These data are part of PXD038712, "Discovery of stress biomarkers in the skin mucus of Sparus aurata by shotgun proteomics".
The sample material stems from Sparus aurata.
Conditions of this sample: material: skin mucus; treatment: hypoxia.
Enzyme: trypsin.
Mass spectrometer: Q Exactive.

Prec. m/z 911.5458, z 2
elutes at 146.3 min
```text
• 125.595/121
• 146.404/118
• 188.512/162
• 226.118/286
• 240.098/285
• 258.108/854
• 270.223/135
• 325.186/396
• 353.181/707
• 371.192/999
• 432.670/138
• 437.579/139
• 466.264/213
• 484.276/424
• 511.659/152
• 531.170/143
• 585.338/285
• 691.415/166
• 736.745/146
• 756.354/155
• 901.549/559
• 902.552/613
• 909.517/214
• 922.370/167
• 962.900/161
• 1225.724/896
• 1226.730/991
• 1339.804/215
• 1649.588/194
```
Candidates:
1. EQLIIPQVPLFNILGK [0.90]
Chemical formula: C87H144N20O22; Precursor error: +0.4 ppm; Share of listed intensity explained: 76%; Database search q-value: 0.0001; Source protein: Ubiquitin carboxyl-terminal hydrolase 39 (USP39, A0A671UVL9); Residues the ladder does not order: E1-Q2, P6-V8, P9-L10, F11-K16
Ion assignments:
226.118: int(PQ)
240.098: b(2)-H2O
258.108: b(2)
325.186: int(PQV)
353.181: b(3)-H2O
371.192: b(3)
466.264: b(4)-H2O
484.276: b(4)
585.338: int(PLFNI)
691.415: y(6)
901.549: y(8)
902.552: y(8) isotope
1225.724: y(11)
1226.730: y(11) isotope